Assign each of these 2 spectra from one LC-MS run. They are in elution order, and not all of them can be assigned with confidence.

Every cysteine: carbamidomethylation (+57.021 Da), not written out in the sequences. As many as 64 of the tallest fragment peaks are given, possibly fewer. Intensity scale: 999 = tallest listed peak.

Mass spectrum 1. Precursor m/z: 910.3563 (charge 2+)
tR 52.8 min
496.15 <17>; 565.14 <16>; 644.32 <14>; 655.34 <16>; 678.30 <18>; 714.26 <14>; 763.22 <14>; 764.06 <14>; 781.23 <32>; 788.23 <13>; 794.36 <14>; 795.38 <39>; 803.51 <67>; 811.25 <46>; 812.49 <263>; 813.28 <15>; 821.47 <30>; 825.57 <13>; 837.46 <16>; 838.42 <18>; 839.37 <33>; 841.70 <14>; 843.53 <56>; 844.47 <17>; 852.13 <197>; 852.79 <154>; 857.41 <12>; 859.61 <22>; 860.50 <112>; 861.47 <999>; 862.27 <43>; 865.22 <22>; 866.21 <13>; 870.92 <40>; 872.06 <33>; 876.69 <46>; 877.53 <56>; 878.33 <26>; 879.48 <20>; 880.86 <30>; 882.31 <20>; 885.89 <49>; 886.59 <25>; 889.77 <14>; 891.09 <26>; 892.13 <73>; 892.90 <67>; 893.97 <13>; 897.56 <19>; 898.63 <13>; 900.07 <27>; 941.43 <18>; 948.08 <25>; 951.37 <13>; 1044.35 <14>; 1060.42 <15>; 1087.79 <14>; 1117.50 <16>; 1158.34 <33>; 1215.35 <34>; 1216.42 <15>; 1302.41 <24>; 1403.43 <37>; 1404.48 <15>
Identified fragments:
- 565.14: b5-H3PO4
- 678.30: b6-H3PO4
- 839.37: y8-NH3
- 860.50: b7-NH3
- 861.47: precursor-H3PO4++
- 1403.43: b13-H3PO4
- 1404.48: b13-H3PO4 isotope
Assignment: S(ph)RTAS(ph)LTSAAS(ph)IDGSR - 0.25 or S(ph)RTAS(ph)LTSAASIDGS(ph)R - 0.10 or SRT(ph)AS(ph)LTSAAS(ph)IDGSR - 0.10 or S(ph)RT(ph)ASLTSAAS(ph)IDGSR - 0.05
The peaks do not settle the modification site.
Precursor neutral mass: 1818.698 Da

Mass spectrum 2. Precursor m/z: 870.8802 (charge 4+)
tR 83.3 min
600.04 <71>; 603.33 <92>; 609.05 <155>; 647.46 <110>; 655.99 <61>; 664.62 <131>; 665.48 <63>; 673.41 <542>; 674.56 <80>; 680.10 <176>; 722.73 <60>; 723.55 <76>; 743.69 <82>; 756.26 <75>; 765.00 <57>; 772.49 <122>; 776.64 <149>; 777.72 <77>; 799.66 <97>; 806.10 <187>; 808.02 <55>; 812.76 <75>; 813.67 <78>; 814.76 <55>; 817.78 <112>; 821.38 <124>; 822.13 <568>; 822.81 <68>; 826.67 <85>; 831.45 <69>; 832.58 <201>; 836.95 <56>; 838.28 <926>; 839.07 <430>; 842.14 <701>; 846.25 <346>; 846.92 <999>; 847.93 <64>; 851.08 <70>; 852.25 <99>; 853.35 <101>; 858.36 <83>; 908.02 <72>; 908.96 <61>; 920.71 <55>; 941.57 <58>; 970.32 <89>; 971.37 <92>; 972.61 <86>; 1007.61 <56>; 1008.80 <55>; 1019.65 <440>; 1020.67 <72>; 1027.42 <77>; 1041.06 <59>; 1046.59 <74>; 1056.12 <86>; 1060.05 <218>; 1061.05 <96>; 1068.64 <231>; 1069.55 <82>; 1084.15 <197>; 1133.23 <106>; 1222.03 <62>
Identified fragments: no ion series assigned
Assignment: unknown
Precursor neutral mass: 3479.492 Da

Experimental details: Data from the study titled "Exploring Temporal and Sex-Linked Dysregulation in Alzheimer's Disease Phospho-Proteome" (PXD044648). In terms of species, the sample is from Mus musculus. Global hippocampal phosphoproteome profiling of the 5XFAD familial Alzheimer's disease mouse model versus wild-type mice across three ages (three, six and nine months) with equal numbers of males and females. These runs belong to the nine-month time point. The sample: material: hippocampus; time: 9 months of age; extract: TiO2-enriched phosphopeptides. Cleavage enzyme: trypsin. Mass spectrometer LTQ Orbitrap Elite, fragmentation CID. Expect fragment mass errors of up to 0.5 m/z.